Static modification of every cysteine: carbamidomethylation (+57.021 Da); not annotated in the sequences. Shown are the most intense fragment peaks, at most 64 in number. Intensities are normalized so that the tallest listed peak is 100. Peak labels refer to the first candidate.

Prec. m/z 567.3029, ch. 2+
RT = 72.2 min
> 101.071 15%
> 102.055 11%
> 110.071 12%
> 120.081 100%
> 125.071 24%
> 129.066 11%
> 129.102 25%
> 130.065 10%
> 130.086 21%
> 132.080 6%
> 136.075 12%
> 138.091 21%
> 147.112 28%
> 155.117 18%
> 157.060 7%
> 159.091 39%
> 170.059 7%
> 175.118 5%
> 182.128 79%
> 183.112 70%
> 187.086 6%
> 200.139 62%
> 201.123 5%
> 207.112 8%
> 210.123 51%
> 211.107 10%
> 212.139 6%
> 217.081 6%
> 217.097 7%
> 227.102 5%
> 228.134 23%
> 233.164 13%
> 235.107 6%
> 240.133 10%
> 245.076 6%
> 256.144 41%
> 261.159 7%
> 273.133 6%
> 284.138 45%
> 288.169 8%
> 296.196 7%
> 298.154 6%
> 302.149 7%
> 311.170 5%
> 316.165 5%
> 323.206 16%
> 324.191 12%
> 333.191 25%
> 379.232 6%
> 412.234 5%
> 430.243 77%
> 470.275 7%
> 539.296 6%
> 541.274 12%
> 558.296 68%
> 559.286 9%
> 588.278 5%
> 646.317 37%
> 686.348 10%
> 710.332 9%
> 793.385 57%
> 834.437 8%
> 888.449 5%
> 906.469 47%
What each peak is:
- 147.11: y1 +K
- 333.19: y2 +W
- 430.24: y3 +P
- 559.29: y4 +E
- 646.32: y5 +S
- 793.39: y6 +F
- 906.47: y7 +I
- 228.13: b2 +QV
- 129.10: y1-H2O
- 130.09: y1-NH3
- 316.17: y2-NH3
- 412.23: y3-H2O
- 541.27: y4-H2O
- 210.12: b2-H2O
- 211.11: b2-NH3
- 323.21: b3-H2O
- 324.19: b3-NH3
- 470.28: b4-H2O
- 686.35: b6-H2O
- 101.07: a1
- 200.14: a2
- 558.30: p-H2O++
- 207.11: int(FS-CO)
- 217.08: int(SE)
- 217.10: int(FS-H2O)
- 227.10: int(EP)
- 233.16: int(IF-CO)
- 235.11: int(FS)
- 256.14: int(PW-CO)
- 261.16: int(IF)
- 284.14: int(PW)
- 102.06: imm E
- 120.08: imm F
- 159.09: imm W
Rank 1: QVIFSEPWK
Conf.: 99%
Modifications: none
Elemental formula: C55H80N12O14
Monoisotopic mass: 1132.5917 Da
Mass error: -0.4 ppm
Explained intensity: 70%
Bond coverage: 7 of 8
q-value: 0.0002
Protein's organism: Brugia malayi
Neutral mass: 1132.591 Da

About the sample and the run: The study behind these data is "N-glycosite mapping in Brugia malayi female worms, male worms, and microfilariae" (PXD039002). Organism(s): Brugia malayi. Proteins were cut into peptides with trypsin. The spectra come from Q Exactive, and fragmentation was by HCD.